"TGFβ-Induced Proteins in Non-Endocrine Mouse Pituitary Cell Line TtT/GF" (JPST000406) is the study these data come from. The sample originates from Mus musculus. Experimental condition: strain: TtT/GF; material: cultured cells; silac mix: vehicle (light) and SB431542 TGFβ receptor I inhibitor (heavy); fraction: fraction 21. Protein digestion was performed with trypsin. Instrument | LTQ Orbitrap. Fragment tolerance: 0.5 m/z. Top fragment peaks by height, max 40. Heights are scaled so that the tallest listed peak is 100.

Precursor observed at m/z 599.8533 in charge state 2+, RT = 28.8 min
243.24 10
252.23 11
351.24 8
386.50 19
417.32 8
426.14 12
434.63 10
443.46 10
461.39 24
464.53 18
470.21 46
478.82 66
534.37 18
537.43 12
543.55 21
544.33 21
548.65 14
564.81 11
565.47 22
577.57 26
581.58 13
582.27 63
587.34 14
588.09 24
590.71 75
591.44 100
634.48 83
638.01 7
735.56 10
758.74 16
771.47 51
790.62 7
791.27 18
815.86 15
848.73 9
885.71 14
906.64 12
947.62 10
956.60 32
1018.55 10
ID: LEANHGLLVAR(+6)
ID confidence: firm, 99%
Alternative assignments: none found
Calculated mass: 1197.6925 Da; Mass error: -0.4 ppm; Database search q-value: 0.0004; Organism: Mus musculus; Neutral mass: 1197.692 Da; Order not shown by the fragments: none
Ion assignments: y2 = 252.23 | y3 = 351.24 | y4 = 464.53 | y5 = 577.57 | y6 = 634.48 | y7 = 771.47 | y7++ = 386.50 | y8 = 885.71 | y8++ = 443.46 | y9 = 956.60 | y9++ = 478.82 | y10++ = 543.55 | b2 = 243.24 | b5 = 565.47 | b7 = 735.56 | b8 = 848.73 | b9 = 947.62 | b10 = 1018.55 | a5 = 537.43 | precursor-H2O++ = 590.71